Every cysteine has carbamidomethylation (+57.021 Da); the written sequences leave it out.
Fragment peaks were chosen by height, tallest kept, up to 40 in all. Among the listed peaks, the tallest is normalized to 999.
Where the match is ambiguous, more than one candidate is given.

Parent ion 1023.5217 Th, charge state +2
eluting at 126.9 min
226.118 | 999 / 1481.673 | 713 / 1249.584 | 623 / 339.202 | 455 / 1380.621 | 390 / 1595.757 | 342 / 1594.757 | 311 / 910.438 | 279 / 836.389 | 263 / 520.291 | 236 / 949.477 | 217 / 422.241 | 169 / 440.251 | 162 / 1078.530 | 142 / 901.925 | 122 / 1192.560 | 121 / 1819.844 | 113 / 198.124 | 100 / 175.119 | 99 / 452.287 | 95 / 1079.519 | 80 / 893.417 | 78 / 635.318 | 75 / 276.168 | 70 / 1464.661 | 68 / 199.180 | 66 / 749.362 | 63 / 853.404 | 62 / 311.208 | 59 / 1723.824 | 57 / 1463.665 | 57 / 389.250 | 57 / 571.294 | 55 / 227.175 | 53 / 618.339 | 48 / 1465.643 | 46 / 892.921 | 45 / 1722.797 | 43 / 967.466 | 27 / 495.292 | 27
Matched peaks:
175.12: y1
276.17: y2
389.25: y3
520.29: y4
635.32: y5
749.36: y6
836.39: y7
949.48: y8
1192.56: y10
1249.58: y11
1380.62: y12
1481.67: y13
1594.76: y14
910.44: y16++
227.18: b2
452.29: b4
1463.67: y13-H2O
853.40: y15-NH3++
901.93: y16-NH3++
199.18: a2
198.12: internal PQ-CO
226.12: internal PQ
339.20: internal LPQ
440.25: internal PQIT
571.29: internal PQITM
1464.66: y13-H2O isotope
1595.76: y14 isotope
Peptide call: LLPQITMGNELSNDMLTR
Confidence: secure
PTMs: none | Formula: C86H148N24O29S2 | Theoretical neutral mass: 2045.0285 Da | Precursor error: +0.1 ppm | Explained intensity: 87% | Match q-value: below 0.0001 | Protein: Lysophospholipase (B9G79_03735, A0A1Z3N5J5) | Organism: Bdellovibrio bacteriovorus | Stretches of unproven order: P3-Q4, N9-E10

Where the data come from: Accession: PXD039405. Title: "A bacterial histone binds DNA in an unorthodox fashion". Conditions of this sample: organism: Bdellovibrio bacteriovorus; material: cells; extract: whole cell extract; method: Q Exactive, HCD, 120 min gradient. Digestion enzyme: trypsin. Peptides were fragmented with HCD.